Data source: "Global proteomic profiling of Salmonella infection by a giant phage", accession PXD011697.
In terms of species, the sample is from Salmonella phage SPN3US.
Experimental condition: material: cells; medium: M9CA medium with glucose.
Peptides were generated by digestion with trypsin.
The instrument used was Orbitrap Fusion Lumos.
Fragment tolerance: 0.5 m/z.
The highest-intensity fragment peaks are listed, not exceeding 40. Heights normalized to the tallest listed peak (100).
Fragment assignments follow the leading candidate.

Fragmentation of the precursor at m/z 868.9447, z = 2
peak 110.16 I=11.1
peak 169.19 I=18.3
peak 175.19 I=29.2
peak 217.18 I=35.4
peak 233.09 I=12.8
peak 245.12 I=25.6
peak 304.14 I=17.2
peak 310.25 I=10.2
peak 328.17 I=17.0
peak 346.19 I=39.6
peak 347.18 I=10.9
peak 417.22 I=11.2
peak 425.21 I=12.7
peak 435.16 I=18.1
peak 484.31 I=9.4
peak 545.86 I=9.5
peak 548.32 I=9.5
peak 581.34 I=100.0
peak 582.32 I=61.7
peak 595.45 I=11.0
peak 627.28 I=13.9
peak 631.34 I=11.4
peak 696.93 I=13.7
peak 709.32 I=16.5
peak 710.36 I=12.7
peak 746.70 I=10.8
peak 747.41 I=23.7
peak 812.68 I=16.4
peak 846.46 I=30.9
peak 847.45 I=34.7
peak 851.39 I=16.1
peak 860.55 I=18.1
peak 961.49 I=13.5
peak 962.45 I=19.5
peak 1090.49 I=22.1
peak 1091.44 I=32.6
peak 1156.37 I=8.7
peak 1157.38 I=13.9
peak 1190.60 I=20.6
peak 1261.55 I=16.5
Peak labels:
y1 175.19
y4 484.31
y5 581.34
y6 709.32
y7 846.46
y8 961.49
y9 1090.49
y9 2+ 545.86
y10 2+ 595.45
y11 2+ 631.34
y14 2+ 812.68
b2 245.12
b3 346.19
b5 548.32
b10 1156.37
b11 2+ 627.28
b3-H2O 328.17
a2 217.18
imm H 110.16
Best hit: IMTMAVEDHQPPLVR
ID confidence: firm
Modified residues: none
Formula: C75H125N21O22S2
Monoisotopic mass: 1735.8749 Da
Mass error: -0.1 ppm
Intensity explained: 51%
Backbone bonds with an ion: 12 of 14
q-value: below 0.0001
Order taken from the database: P12-V14